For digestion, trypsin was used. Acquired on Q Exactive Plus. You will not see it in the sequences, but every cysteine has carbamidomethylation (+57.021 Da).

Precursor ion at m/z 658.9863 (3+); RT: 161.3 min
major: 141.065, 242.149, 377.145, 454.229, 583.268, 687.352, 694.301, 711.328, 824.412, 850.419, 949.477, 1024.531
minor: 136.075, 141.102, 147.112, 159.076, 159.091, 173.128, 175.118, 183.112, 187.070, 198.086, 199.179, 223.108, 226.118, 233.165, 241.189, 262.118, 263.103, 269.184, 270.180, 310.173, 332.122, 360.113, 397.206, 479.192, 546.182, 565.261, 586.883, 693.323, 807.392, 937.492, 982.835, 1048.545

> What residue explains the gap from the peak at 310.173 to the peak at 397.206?
The gap equals 87.033 and corresponds to serine (S), which has a residue mass of 87.032.

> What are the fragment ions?
136.075 imm. Y, 147.112 y1, 159.076 a2, 187.070 b2, 242.149 internal LQ, 262.118 internal FN, 263.103 internal DF, 310.173 y2, 377.145 internal FND, 397.206 y3, 454.229 y4, 546.182 b5-NH3, 565.261 y5-H2O, 583.268 y5, 694.301 y6-NH3, 711.328 y6, 807.392 y7-NH3, 824.412 y7, 937.492 y8, 1024.531 y9

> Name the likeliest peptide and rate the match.
GEFNDFLQSILQEGSYK (99%)

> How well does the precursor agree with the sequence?
The m/z calculates to 658.9863, so the error is 0.0 ppm.